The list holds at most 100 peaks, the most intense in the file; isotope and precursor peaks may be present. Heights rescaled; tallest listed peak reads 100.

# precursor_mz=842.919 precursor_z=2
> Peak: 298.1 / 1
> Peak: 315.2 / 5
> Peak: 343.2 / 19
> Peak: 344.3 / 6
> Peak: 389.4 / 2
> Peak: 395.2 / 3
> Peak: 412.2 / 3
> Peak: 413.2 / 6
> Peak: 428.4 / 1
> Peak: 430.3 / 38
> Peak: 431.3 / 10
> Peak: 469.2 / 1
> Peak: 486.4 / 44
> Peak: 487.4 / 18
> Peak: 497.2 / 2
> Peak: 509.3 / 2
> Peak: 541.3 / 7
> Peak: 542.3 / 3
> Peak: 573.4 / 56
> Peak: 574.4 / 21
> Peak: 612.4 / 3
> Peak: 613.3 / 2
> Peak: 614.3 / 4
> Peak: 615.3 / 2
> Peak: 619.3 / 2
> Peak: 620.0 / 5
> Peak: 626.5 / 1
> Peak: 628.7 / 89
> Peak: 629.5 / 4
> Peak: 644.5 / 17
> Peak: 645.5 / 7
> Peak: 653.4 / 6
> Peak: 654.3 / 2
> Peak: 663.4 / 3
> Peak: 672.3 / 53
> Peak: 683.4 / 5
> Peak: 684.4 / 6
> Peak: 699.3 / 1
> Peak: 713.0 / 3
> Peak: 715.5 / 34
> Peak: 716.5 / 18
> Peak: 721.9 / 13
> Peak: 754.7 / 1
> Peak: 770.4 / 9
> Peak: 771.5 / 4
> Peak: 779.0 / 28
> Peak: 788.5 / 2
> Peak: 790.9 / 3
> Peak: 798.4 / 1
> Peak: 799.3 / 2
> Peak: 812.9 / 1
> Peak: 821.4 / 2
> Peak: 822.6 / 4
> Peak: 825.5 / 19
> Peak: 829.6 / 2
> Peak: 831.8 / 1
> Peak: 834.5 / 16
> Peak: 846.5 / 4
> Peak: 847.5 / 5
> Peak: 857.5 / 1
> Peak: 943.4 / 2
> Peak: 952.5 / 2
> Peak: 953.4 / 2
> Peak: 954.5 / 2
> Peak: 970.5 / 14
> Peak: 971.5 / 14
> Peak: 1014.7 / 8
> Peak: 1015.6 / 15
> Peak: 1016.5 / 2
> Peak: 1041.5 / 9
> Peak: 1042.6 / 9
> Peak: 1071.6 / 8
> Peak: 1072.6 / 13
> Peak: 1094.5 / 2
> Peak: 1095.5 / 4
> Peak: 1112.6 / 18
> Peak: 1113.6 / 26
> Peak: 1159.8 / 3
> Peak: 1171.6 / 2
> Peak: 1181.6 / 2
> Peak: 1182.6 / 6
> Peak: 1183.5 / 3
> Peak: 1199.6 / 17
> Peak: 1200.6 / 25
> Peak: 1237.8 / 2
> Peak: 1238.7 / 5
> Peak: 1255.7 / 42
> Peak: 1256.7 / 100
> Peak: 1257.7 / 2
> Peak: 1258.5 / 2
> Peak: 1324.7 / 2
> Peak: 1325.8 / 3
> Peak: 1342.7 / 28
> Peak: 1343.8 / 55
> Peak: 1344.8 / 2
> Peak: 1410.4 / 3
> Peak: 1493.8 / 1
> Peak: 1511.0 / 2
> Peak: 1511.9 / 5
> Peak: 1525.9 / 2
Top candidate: (+42.01)-SNVSPSGPAMAASPLTR [firm, 99%]
Share of listed intensity explained: 59% | From protein: Uncharacterized protein (DEJ46_13060, A0A5P2AQS3) | Residues: 2-18 | Taxon: Streptomyces venezuelae | Order not shown by the fragments: S1-N2, P5-S6, P8-A9, L15-R17
Ion assignments: 315.2 a3, 343.2 b3, 389.4 y3, 412.2 b4-H2O, 413.2 b4-NH3, 430.3 b4, 431.3 b4+i, 486.4 y4, 487.4 y4+i, 573.4 y5, 574.4 y5+i, 614.3 b6, 615.3 b6+i, 628.7 y13^2, 644.5 y6, 645.5 y6+i, 653.4 b7-H2O, 672.3 y14^2, 715.5 y7, 716.5 y7+i, 721.9 y15^2, 822.6 b9-NH3, 829.6 y8-NH3, 846.5 y8, 952.5 b10-H2O, 970.5 b10, 1014.7 y10, 1041.5 b11, 1071.6 y11, 1095.5 b12-NH3, 1112.6 b12, 1181.6 b13-H2O, 1182.6 b13-NH3, 1183.5 b13-NH3+i, 1199.6 b13, 1238.7 y13-NH3, 1255.7 y13, 1325.8 y14-NH3, 1342.7 y14

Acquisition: The sample derives from Streptomyces venezuelae. Sample conditions: strain: NRRL B-65442; material: mycelium from agar colonies; time: 5 days; mixed channels: wild type and mtrA deletion, each on MYM agar and R2YE agar; genome: NZ_CP018074.1. The proteins had been digested by trypsin. Recorded with CID fragmentation (instrument: Orbitrap Eclipse). Fragments were measured at unit resolution, so match them within 0.5 m/z.